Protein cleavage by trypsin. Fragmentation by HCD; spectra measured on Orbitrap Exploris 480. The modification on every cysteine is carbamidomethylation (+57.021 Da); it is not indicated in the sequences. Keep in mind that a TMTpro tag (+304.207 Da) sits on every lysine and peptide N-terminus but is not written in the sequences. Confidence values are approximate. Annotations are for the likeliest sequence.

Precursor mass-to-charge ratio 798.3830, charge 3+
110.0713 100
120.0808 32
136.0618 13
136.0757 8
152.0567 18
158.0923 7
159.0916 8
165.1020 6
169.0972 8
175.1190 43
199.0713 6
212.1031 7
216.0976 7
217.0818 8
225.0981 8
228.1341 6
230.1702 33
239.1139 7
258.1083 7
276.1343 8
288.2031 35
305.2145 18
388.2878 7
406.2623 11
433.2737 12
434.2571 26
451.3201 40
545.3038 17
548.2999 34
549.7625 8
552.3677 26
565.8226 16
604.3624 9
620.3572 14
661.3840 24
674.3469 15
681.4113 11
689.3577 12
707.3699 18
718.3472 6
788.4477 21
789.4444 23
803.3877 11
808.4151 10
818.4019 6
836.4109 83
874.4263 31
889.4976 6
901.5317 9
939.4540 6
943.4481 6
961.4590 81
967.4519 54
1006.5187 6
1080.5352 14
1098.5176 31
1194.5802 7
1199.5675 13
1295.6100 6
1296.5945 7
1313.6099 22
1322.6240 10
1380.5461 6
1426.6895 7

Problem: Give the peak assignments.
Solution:
175.1190 y(1)
288.2031 y(2)
545.3038 y(4)
674.3469 y(5)
803.3877 y(6)
874.4263 y(7)
961.4590 y(8)
1098.5176 y(9)
549.7625 y(9)^2
1199.5675 y(10)
1313.6099 y(11)
1426.6895 y(12)
434.2571 b(1)
707.3699 b(3)
836.4109 b(4)
967.4519 b(5)
1080.5352 b(6)
1194.5802 b(7)
158.0923 y(1)-NH3
943.4481 y(8)-H2O
689.3577 b(3)-H2O
818.4019 b(4)-H2O
406.2623 a(1)
808.4151 a(4)
939.4540 a(5)
199.0713 SE-H2O internal
216.0976 NT internal
217.0818 SE internal
225.0981 HS internal
228.1341 IN internal
239.1139 TH internal
258.1083 EQ internal
110.0713 imm H
159.0916 imm W
305.2145 cleaved tag

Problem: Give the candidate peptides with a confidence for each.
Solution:
  EWSEMINTHSAEEQEIR [secure]

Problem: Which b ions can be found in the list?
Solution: b1, b3, b4, b5, b6 and b7.